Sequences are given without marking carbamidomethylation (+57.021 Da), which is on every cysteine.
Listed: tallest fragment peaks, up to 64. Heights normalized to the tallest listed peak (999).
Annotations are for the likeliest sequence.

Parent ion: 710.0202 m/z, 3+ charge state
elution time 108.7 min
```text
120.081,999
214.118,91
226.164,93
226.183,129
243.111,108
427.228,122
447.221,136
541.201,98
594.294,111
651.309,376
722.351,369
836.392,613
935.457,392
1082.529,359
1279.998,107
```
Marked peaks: 447.221 y4, 594.294 y5, 651.309 y6, 722.351 y7, 836.392 y8, 935.457 y9, 1082.529 y10, 243.111 b2, 427.228 b4, 214.118 VN internal, 120.081 immonium F
Interpretation: QNLASTFVNAFVNAGFGQDK (fairly confident)
Formula: C95H142N26O30; Calculated monoisotopic mass: 2127.0385 Da; Intensity explained: 90%; Observed mass: 2127.039 Da

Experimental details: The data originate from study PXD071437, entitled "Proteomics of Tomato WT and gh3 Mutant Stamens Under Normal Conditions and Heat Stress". Sample species: Solanum lycopersicum. Sample conditions: strain: Micro-Tom; material: stamens from 10 mm floral buds. The protease used was trypsin. The peptides were measured on Q Exactive.